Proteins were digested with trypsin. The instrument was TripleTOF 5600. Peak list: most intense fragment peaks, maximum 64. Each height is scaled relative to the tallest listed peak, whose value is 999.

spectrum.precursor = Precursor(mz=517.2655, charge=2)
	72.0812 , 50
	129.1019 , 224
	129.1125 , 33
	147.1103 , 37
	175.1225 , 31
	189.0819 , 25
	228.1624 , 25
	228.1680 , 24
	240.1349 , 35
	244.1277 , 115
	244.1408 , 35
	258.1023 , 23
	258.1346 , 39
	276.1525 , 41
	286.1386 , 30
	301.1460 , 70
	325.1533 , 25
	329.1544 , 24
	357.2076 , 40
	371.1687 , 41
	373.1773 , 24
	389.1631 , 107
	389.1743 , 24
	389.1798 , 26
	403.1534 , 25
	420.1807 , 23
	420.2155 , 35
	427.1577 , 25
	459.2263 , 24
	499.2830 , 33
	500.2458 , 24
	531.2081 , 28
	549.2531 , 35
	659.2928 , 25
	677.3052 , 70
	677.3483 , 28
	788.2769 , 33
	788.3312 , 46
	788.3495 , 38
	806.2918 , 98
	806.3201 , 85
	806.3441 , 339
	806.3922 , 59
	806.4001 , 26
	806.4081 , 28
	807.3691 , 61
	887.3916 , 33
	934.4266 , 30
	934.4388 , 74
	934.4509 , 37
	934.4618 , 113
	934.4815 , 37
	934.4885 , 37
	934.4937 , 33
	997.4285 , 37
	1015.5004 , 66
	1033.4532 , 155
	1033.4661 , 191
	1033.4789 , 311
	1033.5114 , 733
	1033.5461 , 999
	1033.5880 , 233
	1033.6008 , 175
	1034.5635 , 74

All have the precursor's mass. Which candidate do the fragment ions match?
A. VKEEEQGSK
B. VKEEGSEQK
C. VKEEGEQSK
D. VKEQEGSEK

D.

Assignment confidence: high
Peak annotations: 147.1103 [y1 +K] | 276.1525 [y2 +E] | 420.2155 [y4 +GS] | 549.2531 [y5 +E] | 677.3052 [y6 +Q] | 806.3441 [y7 +E] | 934.4509 [y8 +K] | 228.1680 [b2 +VK] | 357.2076 [b3 +E] | 887.3916 [b8] | 129.1019 [y1-H2O] | 258.1346 [y2-H2O] | 659.2928 [y6-H2O] | 788.3495 [y7-H2O] | 459.2263 [y8-NH3²⁺] | 371.1687 [b7-NH3²⁺] | 1033.5114 [parent] | 72.0812 [imm. V]